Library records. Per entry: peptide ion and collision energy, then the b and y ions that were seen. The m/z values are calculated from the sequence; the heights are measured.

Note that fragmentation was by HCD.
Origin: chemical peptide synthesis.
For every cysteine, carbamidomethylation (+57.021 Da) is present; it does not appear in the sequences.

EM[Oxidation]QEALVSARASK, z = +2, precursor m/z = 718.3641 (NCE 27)
[
m/z 147.113 | rel_int 64 | ann y1+
m/z 234.145 | rel_int 44 | ann y2+
m/z 277.085 | rel_int 167 | ann b2+
m/z 305.182 | rel_int 48 | ann y3+
m/z 405.144 | rel_int 98 | ann b3+
m/z 461.283 | rel_int 93 | ann y4+
m/z 532.320 | rel_int 114 | ann y5+
m/z 534.186 | rel_int 103 | ann b4+
m/z 580.325 | rel_int 184 | ann y11++
m/z 605.224 | rel_int 107 | ann b5+
m/z 619.352 | rel_int 999 | ann y6+
m/z 645.311 | rel_int 70 | ann b12++
m/z 653.843 | rel_int 165 | ann y12++
m/z 817.376 | rel_int 66 | ann b7+
m/z 831.505 | rel_int 615 | ann y8+
m/z 902.542 | rel_int 618 | ann y9+
m/z 1031.584 | rel_int 282 | ann y10+
m/z 1159.643 | rel_int 343 | ann y11+
m/z 1289.615 | rel_int 64 | ann b12+
]

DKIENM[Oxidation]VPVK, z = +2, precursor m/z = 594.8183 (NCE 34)
[
m/z 147.113 | rel_int 580 | ann y1+
m/z 244.129 | rel_int 670 | ann b2+
m/z 246.181 | rel_int 85 | ann y2+
m/z 343.234 | rel_int 999 | ann y3+
m/z 357.213 | rel_int 251 | ann b3+
m/z 374.171 | rel_int 81 | ann b6++
m/z 442.302 | rel_int 94 | ann y4+
m/z 486.256 | rel_int 60 | ann b4+
m/z 537.305 | rel_int 228 | ann y9++
m/z 589.338 | rel_int 66 | ann y5+
m/z 600.299 | rel_int 41 | ann b5+
m/z 703.381 | rel_int 281 | ann y6+
m/z 747.334 | rel_int 56 | ann b6+
m/z 832.423 | rel_int 634 | ann y7+
m/z 846.403 | rel_int 106 | ann b7+
m/z 945.507 | rel_int 612 | ann y8+
m/z 1042.524 | rel_int 56 | ann b9+
]

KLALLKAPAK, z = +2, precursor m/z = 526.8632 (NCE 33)
[
m/z 147.113 | rel_int 342 | ann y1+
m/z 218.150 | rel_int 97 | ann y2+
m/z 242.186 | rel_int 282 | ann b2+
m/z 313.223 | rel_int 120 | ann b3+
m/z 315.203 | rel_int 548 | ann y3+
m/z 370.755 | rel_int 29 | ann y7++
m/z 386.240 | rel_int 403 | ann y4+
m/z 406.274 | rel_int 114 | ann y8++
m/z 418.292 | rel_int 24 | ann b8++
m/z 426.307 | rel_int 253 | ann b4+
m/z 453.810 | rel_int 24 | ann b9++
m/z 462.816 | rel_int 94 | ann y9++
m/z 514.335 | rel_int 269 | ann y5+
m/z 539.392 | rel_int 138 | ann b5+
m/z 627.419 | rel_int 361 | ann y6+
m/z 667.487 | rel_int 64 | ann b6+
m/z 738.524 | rel_int 157 | ann b7+
m/z 740.503 | rel_int 296 | ann y7+
m/z 811.540 | rel_int 999 | ann y8+
m/z 906.614 | rel_int 87 | ann b9+
m/z 924.624 | rel_int 486 | ann y9+
]

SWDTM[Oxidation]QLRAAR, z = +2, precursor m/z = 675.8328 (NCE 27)
[
m/z 175.119 | rel_int 308 | ann y1+
m/z 246.156 | rel_int 24 | ann y2+
m/z 274.119 | rel_int 150 | ann b2+
m/z 317.193 | rel_int 94 | ann y3+
m/z 389.146 | rel_int 43 | ann b3+
m/z 481.764 | rel_int 999 | ann y8++
m/z 539.277 | rel_int 44 | ann y9++
m/z 1034.472 | rel_int 30 | ann b8+
m/z 1176.547 | rel_int 152 | ann b10+
]